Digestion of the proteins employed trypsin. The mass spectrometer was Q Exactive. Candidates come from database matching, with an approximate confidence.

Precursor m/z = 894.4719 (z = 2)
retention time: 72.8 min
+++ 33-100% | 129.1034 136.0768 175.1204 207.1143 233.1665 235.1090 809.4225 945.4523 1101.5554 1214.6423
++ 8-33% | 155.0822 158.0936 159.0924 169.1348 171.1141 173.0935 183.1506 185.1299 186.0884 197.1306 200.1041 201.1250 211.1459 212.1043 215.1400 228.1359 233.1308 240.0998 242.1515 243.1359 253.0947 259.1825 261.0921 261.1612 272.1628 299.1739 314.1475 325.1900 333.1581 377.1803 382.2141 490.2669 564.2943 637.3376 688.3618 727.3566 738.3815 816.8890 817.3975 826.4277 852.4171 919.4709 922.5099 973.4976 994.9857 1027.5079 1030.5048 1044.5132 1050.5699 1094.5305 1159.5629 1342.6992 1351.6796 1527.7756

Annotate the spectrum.
Y immonium = 136.0768; y1-NH3 = 158.0936; y1 = 175.1204; int(GGA) = 186.0884; int(AGA) = 200.1041; int(IGG) = 228.1359; a2 = 233.1665; int(GAL) = 242.1515; b2 = 261.1612; int(IGGA) = 299.1739; int(FAN) = 333.1581; y5 = 564.2943; y6 = 727.3566; y7 = 826.4277; y8 = 973.4976; y9-NH3 = 1027.5079; y10 = 1101.5554; y11 = 1214.6423; y13 = 1342.6992; y16 = 1527.7756

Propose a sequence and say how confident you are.
FIGGAGALGAFVYGFANR
Certainty: very high